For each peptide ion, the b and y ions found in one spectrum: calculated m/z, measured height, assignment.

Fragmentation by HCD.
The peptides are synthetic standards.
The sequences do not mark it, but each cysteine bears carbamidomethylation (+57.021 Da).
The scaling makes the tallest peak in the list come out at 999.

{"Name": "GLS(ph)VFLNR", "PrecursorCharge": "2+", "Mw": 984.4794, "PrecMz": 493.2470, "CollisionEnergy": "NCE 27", "ms2": [[171.113,110,"b2"],[175.119,40,"y1"],[275.161,60,"y4++"],[289.162,120,"y2"],[338.111,90,"b3"],[402.246,270,"y3"],[549.314,999,"y4"],[648.383,190,"y5"],[815.381,240,"y6"]]}

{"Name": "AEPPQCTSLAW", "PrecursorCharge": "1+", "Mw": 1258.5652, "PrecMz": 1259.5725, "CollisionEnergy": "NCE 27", "ms2": [[683.282,30,"b6"],[871.361,40,"b8"],[962.440,30,"y8"],[984.445,140,"b9"],[1055.483,190,"b10"],[1059.493,999,"y9"]]}

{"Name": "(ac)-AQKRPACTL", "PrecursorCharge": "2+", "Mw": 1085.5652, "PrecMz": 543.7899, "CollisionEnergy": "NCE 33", "ms2": [[132.102,370,"y1"],[233.150,899,"y2"],[242.114,450,"b2"],[263.658,70,"b4++"],[347.703,160,"b6++"],[359.189,150,"y6++"],[393.180,230,"y3"],[423.237,200,"y7++"],[427.719,430,"b7++"],[478.243,879,"b8++"],[526.310,999,"b4"],[561.270,500,"y5"],[623.362,100,"b5"],[694.399,470,"b6"],[717.371,839,"y6"],[845.466,899,"y7"],[854.430,260,"b7"],[955.478,140,"b8"]]}

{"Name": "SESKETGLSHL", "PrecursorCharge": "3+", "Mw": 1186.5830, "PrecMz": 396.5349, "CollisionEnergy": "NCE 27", "ms2": [[132.102,120,"y1"],[217.082,420,"b2"],[235.142,30,"y4++"],[263.653,10,"y5++"],[269.161,300,"y2"],[281.129,10,"b5++"],[304.114,10,"b3"],[314.177,20,"y6++"],[331.653,10,"b6++"],[356.193,400,"y3"],[432.209,20,"b4"],[442.745,170,"y8++"],[469.277,130,"y4"],[486.261,999,"y9++"],[526.298,450,"y5"],[550.783,140,"y10++"],[561.251,60,"b5"],[627.346,360,"y6"],[662.299,20,"b6"],[719.321,40,"b7"],[756.389,440,"y7"],[832.405,10,"b8"],[884.484,20,"y8"]]}

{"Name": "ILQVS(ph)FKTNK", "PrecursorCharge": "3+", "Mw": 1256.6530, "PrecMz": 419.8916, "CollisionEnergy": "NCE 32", "ms2": [[147.113,799,"y1"],[227.175,440,"b2"],[261.156,400,"y2"],[319.187,70,"y5++"],[355.234,100,"b3"],[362.203,999,"y3"],[490.298,629,"y4"],[572.792,80,"y9++"],[637.367,270,"y5"],[804.365,310,"y6"],[903.434,100,"y7"]]}

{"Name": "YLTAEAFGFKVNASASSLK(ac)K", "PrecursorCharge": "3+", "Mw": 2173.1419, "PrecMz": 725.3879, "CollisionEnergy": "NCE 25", "ms2": [[147.113,30,"y1"],[277.155,250,"b2"],[317.218,30,"y2"],[378.202,70,"b3"],[517.334,20,"y4"],[587.843,30,"y11++"],[604.366,70,"y5"],[649.319,30,"b6"],[661.377,30,"y12++"],[671.346,40,"b12++"],[675.404,60,"y6"],[689.888,190,"y13++"],[762.436,80,"y7"],[763.422,220,"y14++"],[798.941,290,"y15++"],[833.473,30,"y8"],[863.462,300,"y16++"],[898.981,250,"y17++"],[947.516,80,"y9"],[949.505,999,"y18++"],[1006.047,60,"y19++"],[1046.584,30,"y10"]]}

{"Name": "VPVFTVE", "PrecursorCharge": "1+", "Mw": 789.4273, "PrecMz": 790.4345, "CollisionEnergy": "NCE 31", "ms2": [[197.128,999,"b2"],[247.129,330,"y2"],[296.197,500,"b3"],[348.177,250,"y3"],[443.265,440,"b4"],[495.245,220,"y4"],[544.313,490,"b5"],[643.381,140,"b6"],[691.366,180,"y6"]]}

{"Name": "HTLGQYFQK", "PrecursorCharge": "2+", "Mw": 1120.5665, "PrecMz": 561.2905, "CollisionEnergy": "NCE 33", "ms2": [[147.113,460,"y1"],[239.114,999,"b2"],[269.143,40,"b5++"],[275.171,270,"y2"],[350.674,40,"b6++"],[352.198,60,"b3"],[409.219,100,"b4"],[422.240,470,"y3"],[537.278,669,"b5"],[585.303,250,"y4"],[700.341,689,"b6"],[713.362,60,"y5"],[770.383,400,"y6"],[847.410,260,"b7"],[883.467,679,"y7"],[975.468,110,"b8"],[984.515,659,"y8"]]}

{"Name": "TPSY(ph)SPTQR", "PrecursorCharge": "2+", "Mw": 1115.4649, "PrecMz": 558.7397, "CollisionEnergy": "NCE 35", "ms2": [[175.119,110,"y1"],[199.108,130,"b2"],[286.140,40,"b3"],[303.178,60,"y2"],[404.225,40,"y3"],[459.689,30,"y7++"],[501.278,300,"y4"],[508.216,999,"y8++"],[529.169,10,"b4"],[588.310,380,"y5"],[616.201,20,"b5"],[814.302,10,"b7"],[831.340,280,"y6"],[918.372,789,"y7"],[1015.424,80,"y8"]]}

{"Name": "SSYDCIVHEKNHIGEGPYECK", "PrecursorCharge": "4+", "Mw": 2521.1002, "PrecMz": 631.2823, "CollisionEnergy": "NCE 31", "ms2": [[147.113,101,"y1"],[175.071,506,"b2"],[307.143,392,"y2"],[348.655,38,"y5++"],[436.186,51,"y3"],[526.740,38,"y9++"],[566.595,38,"y14+++"],[595.269,51,"y10++"],[599.249,25,"y4"],[637.312,38,"y16+++"],[652.290,63,"y11++"],[690.656,291,"y17+++"],[696.302,139,"y5"],[716.338,63,"y12++"],[728.998,670,"y18+++"],[735.825,25,"b12++"],[753.324,240,"y6"],[780.859,101,"y13++"],[783.353,999,"y19+++"],[812.363,215,"y20+++"],[849.389,316,"y14++"],[882.366,101,"y7"],[898.923,291,"y15++"],[913.910,13,"b16++"],[939.388,873,"y8"],[955.465,101,"y16++"],[1035.480,51,"y17++"],[1052.472,126,"y9"],[1092.994,38,"y18++"]]}

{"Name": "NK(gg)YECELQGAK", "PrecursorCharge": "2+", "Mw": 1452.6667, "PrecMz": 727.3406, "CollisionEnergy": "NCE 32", "ms2": [[147.113,110,"y1"],[218.150,20,"y2"],[275.171,240,"y3"],[357.188,340,"b2"],[403.230,140,"y4"],[516.314,140,"y5"],[520.251,120,"b3"],[645.357,60,"y6"],[649.294,30,"b4"],[670.319,170,"y10++"],[805.387,310,"y7"],[934.430,420,"y8"],[1051.451,40,"b7"],[1097.493,999,"y9"]]}

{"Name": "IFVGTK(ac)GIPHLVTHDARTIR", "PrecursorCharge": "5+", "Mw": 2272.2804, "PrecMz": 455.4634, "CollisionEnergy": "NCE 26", "ms2": [[175.119,40,"y1"],[261.160,280,"b2"],[308.698,859,"y5++"],[360.228,50,"b3"],[417.250,20,"b4"],[434.741,20,"y7++"],[440.249,150,"y11+++"],[472.600,819,"y12+++"],[485.265,110,"y8++"],[510.295,20,"y13+++"],[529.302,310,"y14+++"],[534.799,250,"y9++"],[586.004,310,"y15+++"],[591.341,450,"y10++"],[616.389,10,"y5"],[619.687,160,"y16+++"],[638.694,460,"y17+++"],[659.871,160,"y11++"],[671.717,20,"y18+++"],[708.397,999,"y12++"],[745.424,10,"b7"],[764.939,50,"y13++"],[793.450,270,"y14++"],[878.502,70,"y15++"]]}